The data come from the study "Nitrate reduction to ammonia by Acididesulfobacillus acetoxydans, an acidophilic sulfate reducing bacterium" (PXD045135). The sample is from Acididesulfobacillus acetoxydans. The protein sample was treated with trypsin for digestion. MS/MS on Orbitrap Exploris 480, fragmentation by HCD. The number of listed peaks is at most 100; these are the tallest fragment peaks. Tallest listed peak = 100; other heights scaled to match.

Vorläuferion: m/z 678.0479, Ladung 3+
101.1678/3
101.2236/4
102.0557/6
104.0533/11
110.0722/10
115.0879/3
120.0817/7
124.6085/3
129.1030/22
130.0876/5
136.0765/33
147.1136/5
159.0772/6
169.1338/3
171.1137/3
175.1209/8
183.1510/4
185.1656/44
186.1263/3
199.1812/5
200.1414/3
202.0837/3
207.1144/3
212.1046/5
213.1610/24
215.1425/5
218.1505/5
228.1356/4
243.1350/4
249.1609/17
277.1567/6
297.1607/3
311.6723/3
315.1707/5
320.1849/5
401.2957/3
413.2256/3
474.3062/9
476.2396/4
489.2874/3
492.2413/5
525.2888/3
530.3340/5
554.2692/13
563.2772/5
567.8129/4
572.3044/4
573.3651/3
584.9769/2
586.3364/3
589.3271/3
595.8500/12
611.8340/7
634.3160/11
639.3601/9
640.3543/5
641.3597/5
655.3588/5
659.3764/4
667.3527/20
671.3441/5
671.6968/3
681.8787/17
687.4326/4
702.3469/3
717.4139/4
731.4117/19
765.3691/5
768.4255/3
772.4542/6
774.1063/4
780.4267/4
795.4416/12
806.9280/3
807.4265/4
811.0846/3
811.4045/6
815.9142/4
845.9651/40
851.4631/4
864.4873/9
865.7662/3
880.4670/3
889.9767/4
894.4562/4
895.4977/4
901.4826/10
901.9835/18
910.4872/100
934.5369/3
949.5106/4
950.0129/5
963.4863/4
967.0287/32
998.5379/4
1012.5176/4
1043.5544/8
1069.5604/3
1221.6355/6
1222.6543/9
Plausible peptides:
  VLETQVGDRYVLEELLR | 99%
PTMs: none; Calculated mass: 2031.1001 Da; Mass error: +10.7 ppm; Matched intensity: 50%; Cleavages seen: 12 of 16; Protein match: Phosphoglucosamine mutase (glmM, A0A8S0WEQ4); Taxon: Acididesulfobacillus acetoxydans; Order taken from the database: G7-D8, Y10-V11, E14-L16
Labelled peaks: 102.0557 -> Imm-E; 136.0765 -> Imm-Y; 175.1209 -> y1; 185.1656 -> a2; 200.1414 -> int QV-CO; 213.1610 -> b2; 215.1425 -> int LE-CO; 228.1356 -> int QV; 243.1350 -> int LE; 530.3340 -> y4; 595.8500 -> y9 2+; 641.3597 -> y5-H2O; 659.3764 -> y5; 681.8787 -> y11 2+; 731.4117 -> y12 2+; 772.4542 -> y6; 795.4416 -> y13 2+; 845.9651 -> y14 2+; 901.4826 -> y15-H2O 2+; 901.9835 -> y15-H2O 2+ M+1; 910.4872 -> y15 2+; 967.0287 -> y16 2+; 998.5379 -> b9